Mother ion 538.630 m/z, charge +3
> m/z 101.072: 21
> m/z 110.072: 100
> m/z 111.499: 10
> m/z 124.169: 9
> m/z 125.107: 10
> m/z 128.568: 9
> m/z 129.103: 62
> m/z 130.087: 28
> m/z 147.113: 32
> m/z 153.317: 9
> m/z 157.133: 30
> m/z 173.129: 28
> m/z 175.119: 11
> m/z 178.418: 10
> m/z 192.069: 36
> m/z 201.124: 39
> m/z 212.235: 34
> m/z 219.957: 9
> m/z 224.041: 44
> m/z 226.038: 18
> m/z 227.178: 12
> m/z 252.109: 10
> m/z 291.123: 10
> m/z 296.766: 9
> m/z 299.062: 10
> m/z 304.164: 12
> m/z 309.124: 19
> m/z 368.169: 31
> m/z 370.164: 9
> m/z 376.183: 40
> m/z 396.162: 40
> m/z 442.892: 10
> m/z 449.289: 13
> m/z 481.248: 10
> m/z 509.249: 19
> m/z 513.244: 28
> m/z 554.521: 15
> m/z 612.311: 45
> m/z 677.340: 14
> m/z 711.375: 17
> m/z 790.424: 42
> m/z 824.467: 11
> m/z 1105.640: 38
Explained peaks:
y1 +K: 147.113
y3 +ND: 376.183
y4 +H: 513.244
y5 +V: 612.311
y6 +V: 711.375
y7 +L: 824.467
y10 +PAI: 1105.640
b2 +LS: 201.124
b5 +GNH: 509.249
b7 +PA: 677.340
b8 +I: 790.424
y1-H2O: 129.103
y1-NH3: 130.087
a2: 173.129
internal-IL: 227.178
internal-NH: 252.109
internal-SGNH: 396.162
internal-LVVH: 449.289
imm H: 110.072
Proposed peptide: LSGNHPAILVVHNDK (0.99)
Chemical formula: C71H116N22O21; Explained intensity: 61%; Cleavages seen: 9 of 14; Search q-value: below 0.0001; Source protein: Probable L-serine dehydratase, beta chain (sdaAB, O34635); Residues: 142-156; Observed mass: 1612.868 Da

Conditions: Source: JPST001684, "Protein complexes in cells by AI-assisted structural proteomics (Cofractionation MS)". Sample species: Bacillus subtilis subsp. subtilis str. 168. The sample: strain: 168. Peptides were produced with trypsin as the protease. These spectra were measured on Q Exactive.